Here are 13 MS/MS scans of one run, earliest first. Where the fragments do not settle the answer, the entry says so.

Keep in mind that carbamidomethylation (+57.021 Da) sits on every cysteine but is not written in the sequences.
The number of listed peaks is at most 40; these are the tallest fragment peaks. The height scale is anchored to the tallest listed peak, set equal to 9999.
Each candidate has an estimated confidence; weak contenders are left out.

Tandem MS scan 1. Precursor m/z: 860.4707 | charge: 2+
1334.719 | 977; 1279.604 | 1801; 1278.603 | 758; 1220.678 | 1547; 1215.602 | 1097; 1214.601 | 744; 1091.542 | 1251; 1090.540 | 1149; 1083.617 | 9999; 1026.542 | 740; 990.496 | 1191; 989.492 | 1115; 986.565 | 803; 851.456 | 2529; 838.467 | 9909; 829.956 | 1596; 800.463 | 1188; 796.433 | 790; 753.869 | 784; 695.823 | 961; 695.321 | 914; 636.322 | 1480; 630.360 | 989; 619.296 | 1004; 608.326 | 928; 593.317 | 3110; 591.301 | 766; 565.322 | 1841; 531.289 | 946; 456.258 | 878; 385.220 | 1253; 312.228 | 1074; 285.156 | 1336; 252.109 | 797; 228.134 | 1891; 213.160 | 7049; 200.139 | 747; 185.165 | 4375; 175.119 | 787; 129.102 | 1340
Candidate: AAAK[+42.0106]N[+0.9840]HPSVAVVTSPAR via the M+1 peak
Confidence: low
Competing matches: AAAK[+42.0106]NHPSVAVVTSPAR via the M+2 peak - low
Deamidation and a 13C precursor both add about 1 Da.
From protein: Bifunctional purine biosynthesis protein PurH (purH, Q9KY50); Protein positions: 142-158
Peak annotations, assuming the first: 175.119 is y1 | 531.289 is y5 | 630.360 is y6 | 800.463 is y8 | 851.456 is precursor-NH3++ | 986.565 is y10 | 990.496 is b10 | 1083.617 is y11 | 1220.678 is y12

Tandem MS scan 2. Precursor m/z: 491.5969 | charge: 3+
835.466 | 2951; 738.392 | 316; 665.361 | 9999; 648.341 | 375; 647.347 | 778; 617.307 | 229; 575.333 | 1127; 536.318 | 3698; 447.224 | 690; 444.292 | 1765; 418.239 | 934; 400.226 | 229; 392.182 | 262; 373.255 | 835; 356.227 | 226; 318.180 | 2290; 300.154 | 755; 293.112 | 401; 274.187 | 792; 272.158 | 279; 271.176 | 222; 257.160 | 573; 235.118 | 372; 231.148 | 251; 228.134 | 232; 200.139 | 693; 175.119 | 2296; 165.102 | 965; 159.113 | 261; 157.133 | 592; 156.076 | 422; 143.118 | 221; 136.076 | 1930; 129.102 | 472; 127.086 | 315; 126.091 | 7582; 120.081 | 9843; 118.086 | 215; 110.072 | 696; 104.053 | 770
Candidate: K[+42.0106]NYGKTYMGVIR via the M+1 peak
Confidence: low
Competing matches: KNYGK[+42.0106]TYMGVIR via the M+1 peak - very low
Positional isomers that this scan does not fully resolve.
Peak annotations, assuming the first: 104.053 is immonium M | 126.091 is immonium K(ac)-NH3 | 136.076 is immonium Y | 143.118 is a1 | 175.119 is y1 | 257.160 is a2 | 271.176 is y2-NH3 | 444.292 is y4 | 575.333 is y5 | 738.392 is y6

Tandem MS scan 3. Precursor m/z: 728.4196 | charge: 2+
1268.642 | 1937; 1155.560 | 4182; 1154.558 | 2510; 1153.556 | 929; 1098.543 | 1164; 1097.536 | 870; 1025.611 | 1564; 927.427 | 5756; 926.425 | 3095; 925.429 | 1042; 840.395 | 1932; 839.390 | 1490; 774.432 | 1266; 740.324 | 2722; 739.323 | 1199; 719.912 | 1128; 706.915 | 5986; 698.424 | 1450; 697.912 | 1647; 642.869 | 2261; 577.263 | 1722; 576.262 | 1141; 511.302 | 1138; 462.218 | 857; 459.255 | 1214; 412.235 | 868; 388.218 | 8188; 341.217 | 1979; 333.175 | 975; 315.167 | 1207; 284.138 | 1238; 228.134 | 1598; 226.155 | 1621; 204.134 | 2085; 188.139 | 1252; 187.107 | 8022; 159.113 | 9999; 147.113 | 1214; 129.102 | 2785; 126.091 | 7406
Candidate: KPWVK[+43.0058]TTLAPGSK
Confidence: fairly high
Competing matches: none
From protein: Aconitate hydratase (sacA, Q7AKF3); Protein positions: 472-484
Peak annotations: 129.102 is y1-H2O | 147.113 is y1 | 226.155 is b2 | 388.218 is y4 | 412.235 is b3 | 459.255 is y5 | 511.302 is b4 | 719.912 is precursor-NH3++ | 774.432 is y8

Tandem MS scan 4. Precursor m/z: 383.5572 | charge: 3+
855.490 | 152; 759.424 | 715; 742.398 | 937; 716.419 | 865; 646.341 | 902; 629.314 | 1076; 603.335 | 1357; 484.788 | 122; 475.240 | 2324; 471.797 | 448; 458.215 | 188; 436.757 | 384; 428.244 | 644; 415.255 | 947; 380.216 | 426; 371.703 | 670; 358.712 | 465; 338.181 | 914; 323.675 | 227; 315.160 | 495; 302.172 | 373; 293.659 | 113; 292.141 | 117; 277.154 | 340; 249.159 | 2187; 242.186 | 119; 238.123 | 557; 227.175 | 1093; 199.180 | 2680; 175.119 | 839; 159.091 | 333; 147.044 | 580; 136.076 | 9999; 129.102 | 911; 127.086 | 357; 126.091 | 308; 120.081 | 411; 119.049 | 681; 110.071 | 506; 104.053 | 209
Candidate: YLLLK[+43.0058]HYR
Confidence: medium
Competing matches: [+43.0058]-YLLLKHYR - very low
Positional isomers that this scan does not fully resolve.
From protein: YCII-related domain-containing protein (SCO4453, Q9KZX3); Protein positions: 4-11
Peak annotations, assuming the first: 110.071 is immonium H | 136.076 is immonium Y | 175.119 is y1 | 199.180 is internal LL-CO | 227.175 is internal LL | 238.123 is y3++ | 249.159 is a2 | 277.154 is b2 | 315.160 is y4-NH3++ | 323.675 is y4++ | 338.181 is y2 | 371.703 is y5-NH3++ | 380.216 is y5++ | 428.244 is y6-NH3++ | 436.757 is y6++ | 458.215 is y3-NH3 | 475.240 is y3 | 484.788 is y7-NH3++ | 629.314 is y4-NH3 | 646.341 is y4 | 742.398 is y5-NH3 | 759.424 is y5

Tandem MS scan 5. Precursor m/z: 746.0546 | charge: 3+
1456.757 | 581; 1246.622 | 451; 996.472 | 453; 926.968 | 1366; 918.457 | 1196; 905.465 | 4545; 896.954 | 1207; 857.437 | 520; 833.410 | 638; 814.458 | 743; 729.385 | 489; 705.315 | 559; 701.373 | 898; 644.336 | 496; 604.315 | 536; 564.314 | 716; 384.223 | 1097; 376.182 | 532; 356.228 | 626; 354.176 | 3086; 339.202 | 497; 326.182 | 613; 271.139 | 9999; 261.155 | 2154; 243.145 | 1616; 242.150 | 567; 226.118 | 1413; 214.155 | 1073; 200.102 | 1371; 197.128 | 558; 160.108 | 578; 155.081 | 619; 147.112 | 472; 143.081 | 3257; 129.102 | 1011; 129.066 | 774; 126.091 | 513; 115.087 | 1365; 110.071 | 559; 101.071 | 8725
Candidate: no peptide assigned

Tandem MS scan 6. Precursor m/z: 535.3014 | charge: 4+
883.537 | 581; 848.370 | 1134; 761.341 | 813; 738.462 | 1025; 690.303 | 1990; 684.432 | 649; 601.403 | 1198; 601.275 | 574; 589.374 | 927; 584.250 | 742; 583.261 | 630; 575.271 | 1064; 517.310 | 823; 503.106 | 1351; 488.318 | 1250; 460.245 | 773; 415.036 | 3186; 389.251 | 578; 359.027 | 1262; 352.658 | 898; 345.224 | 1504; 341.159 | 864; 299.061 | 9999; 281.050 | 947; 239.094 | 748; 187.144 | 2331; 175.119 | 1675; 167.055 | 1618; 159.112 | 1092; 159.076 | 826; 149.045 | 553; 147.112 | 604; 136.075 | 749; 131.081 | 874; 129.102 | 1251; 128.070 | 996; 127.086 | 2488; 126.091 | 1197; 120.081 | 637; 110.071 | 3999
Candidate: TLHQVSHDPTLK[+42.0106]HLVTLR via the M+1 peak
Confidence: medium
Competing matches: none
Peak annotations: 110.071 is immonium H | 126.091 is immonium K(ac)-NH3 | 175.119 is y1 | 187.144 is a2 | 389.251 is y3 | 488.318 is y4 | 601.403 is y5 | 738.462 is y6

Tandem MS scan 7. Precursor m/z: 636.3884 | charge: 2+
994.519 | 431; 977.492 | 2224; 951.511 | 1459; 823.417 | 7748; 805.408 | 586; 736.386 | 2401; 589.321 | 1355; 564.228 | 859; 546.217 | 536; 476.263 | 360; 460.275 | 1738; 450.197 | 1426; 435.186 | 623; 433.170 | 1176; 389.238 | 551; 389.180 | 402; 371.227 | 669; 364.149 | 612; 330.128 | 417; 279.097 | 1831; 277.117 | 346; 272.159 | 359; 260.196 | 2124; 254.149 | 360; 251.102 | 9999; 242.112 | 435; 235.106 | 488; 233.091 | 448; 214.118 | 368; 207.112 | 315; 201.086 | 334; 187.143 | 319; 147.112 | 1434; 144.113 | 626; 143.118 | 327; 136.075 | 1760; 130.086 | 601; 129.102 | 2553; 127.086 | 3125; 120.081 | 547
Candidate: no peptide assigned

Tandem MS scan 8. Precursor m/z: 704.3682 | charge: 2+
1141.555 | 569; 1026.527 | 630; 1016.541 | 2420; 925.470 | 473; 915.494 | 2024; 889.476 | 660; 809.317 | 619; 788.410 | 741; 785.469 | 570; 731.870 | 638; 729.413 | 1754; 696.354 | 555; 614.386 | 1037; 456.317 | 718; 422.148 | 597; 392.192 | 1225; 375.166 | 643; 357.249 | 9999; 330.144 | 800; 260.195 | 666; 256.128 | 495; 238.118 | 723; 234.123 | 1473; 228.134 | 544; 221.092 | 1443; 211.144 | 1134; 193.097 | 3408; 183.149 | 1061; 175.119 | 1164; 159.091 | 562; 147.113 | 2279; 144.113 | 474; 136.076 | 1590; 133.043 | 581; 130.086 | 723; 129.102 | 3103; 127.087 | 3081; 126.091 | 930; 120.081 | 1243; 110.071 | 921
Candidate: GYK[+42.0106]TWDSAVPLK via the M+1 peak
Confidence: high
Competing matches: none
From protein: Possible binding-protein-dependent transport lipoprotein (SCO7399, Q9L178); Protein positions: 84-95
Peak annotations: 126.091 is immonium K(ac)-NH3 | 129.102 is y1-H2O | 130.086 is y1-NH3 | 136.076 is immonium Y | 147.113 is y1 | 159.091 is immonium W | 183.149 is internal PL-CO | 193.097 is a2 | 211.144 is internal PL | 221.092 is b2 | 260.195 is y2 | 357.249 is y3 | 456.317 is y4 | 614.386 is y6 | 729.413 is y7 | 915.494 is y8 | 1016.541 is y9

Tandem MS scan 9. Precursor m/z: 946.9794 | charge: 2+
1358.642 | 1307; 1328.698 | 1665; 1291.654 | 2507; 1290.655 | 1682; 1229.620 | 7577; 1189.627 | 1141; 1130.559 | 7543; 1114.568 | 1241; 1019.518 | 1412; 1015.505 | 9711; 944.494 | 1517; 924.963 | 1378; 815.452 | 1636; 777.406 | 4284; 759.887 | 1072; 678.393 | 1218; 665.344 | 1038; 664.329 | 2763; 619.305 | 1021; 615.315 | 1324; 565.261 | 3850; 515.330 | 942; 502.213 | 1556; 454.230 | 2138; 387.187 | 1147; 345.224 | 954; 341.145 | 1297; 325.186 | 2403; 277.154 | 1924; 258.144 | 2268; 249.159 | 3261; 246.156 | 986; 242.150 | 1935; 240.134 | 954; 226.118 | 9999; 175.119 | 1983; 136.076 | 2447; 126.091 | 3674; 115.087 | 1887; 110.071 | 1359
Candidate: YLSK[+42.0106]EDVPAEVVESER via the M+1 peak
Confidence: fairly high
Competing matches: none
From protein: Elongation factor Ts (tsf, O31213); Protein positions: 195-210
Peak annotations: 126.091 is immonium K(ac)-NH3 | 136.076 is immonium Y | 175.119 is y1 | 249.159 is a2 | 277.154 is b2 | 387.187 is internal SK[+42.0106]E | 502.213 is internal SK[+42.0106]ED | 619.305 is y5 | 1015.505 is y9 | 1114.568 is y10 | 1358.642 is y12

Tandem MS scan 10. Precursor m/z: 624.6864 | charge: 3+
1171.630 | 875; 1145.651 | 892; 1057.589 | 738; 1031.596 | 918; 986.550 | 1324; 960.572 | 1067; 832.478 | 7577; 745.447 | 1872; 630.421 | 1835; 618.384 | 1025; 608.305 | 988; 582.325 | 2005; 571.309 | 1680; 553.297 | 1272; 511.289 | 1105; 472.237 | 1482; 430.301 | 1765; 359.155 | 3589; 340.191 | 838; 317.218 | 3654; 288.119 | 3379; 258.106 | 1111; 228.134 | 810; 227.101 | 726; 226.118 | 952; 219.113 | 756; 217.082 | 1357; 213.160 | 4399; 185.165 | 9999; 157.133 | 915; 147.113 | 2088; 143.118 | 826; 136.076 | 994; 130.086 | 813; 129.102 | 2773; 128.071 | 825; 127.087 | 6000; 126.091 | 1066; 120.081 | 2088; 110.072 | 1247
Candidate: no peptide assigned

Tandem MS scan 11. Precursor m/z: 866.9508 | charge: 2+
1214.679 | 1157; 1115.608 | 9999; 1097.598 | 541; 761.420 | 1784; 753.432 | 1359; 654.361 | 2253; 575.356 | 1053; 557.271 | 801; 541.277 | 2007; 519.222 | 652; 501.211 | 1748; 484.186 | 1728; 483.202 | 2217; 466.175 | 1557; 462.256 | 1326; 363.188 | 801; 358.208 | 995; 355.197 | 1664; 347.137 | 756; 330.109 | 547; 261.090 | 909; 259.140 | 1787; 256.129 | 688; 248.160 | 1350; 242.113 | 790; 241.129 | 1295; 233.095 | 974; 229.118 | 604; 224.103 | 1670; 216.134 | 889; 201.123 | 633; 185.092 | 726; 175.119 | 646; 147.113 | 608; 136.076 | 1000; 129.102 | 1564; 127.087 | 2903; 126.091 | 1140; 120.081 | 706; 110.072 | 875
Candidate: EMSK[+42.0106]VPSAVWIVDTK via the M+1 peak
Confidence: high
Competing matches: none
From protein: Small ribosomal subunit protein uS2 (rpsB, O31212); Protein positions: 154-168
Peak annotations: 126.091 is immonium K(ac)-NH3 | 129.102 is y1-H2O | 147.113 is y1 | 233.095 is a2 | 248.160 is y2 | 256.129 is internal PSA | 261.090 is b2 | 330.109 is b3-H2O | 355.197 is internal VPSA | 363.188 is y3 | 462.256 is y4 | 541.277 is internal PSAVW | 654.361 is internal PSAVWI | 761.420 is y6 | 1097.598 is y10-H2O | 1115.608 is y10 | 1214.679 is y11

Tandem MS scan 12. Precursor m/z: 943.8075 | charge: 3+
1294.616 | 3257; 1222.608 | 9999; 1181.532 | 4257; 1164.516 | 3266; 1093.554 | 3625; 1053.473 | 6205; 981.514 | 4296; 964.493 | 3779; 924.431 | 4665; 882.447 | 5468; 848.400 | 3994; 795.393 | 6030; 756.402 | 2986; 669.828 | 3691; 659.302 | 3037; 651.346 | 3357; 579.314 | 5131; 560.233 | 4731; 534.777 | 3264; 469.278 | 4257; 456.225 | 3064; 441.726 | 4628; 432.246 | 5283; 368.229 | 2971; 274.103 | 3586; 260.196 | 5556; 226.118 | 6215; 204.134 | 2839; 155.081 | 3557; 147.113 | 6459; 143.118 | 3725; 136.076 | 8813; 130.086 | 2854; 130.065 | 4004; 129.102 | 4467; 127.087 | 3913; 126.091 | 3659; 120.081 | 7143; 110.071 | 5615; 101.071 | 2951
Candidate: SHIAEILQQEGFITGWK[+42.0106]TEDAEVGK via the M+1 peak
Confidence: low
Competing matches: none
Peak annotations: 101.071 is immonium Q | 110.071 is immonium H | 120.081 is immonium F | 126.091 is immonium K(ac)-NH3 | 129.102 is y1-H2O | 130.086 is y1-NH3 | 143.118 is immonium K(ac) | 147.113 is y1 | 204.134 is y2 | 432.246 is y4 | 651.346 is b6 | 848.400 is y8

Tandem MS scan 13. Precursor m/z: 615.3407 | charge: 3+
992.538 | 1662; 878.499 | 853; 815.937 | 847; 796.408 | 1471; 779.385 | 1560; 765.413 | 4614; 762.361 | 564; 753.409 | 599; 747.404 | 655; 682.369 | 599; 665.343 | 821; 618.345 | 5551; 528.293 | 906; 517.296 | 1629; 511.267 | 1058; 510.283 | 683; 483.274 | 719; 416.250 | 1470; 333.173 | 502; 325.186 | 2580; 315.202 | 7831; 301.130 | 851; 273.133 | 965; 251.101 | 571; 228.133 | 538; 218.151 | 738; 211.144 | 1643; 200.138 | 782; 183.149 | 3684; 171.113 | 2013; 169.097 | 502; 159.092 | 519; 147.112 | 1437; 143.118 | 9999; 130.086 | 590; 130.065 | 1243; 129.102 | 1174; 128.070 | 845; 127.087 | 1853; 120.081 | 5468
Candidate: GIPINWK[+42.0106]NLFTTTPAK via the M+1 peak
Confidence: fairly high
Competing matches: GIPIN[+0.9840]WK[+42.0106]NLFTTTPAK - very low
Deamidation and a 13C precursor both add about 1 Da.
Peak annotations, assuming the first: 120.081 is immonium F | 129.102 is y1-H2O | 130.086 is y1-NH3 | 143.118 is a2 | 147.112 is y1 | 159.092 is immonium W | 169.097 is internal PA | 171.113 is b2 | 183.149 is internal IP-CO | 200.138 is y2-H2O | 211.144 is internal IP | 218.151 is y2 | 228.133 is internal IN | 273.133 is internal NW-CO | 301.130 is internal NW | 315.202 is y3 | 325.186 is internal PIN | 416.250 is y4 | 511.267 is internal PINW | 517.296 is y5 | 618.345 is y6 | 747.404 is y7-H2O | 765.413 is y7 | 878.499 is y8 | 992.538 is y9

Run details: The analysed material came from Streptomyces coelicolor. Experimental condition: strain: M145; material: mycelium cells; medium: TSB with 50 mM glucose; time: log phase, 2 days. Proteins were cut into peptides with trypsin. Fragmentation was carried out by HCD, with Q Exactive HF-X as the instrument.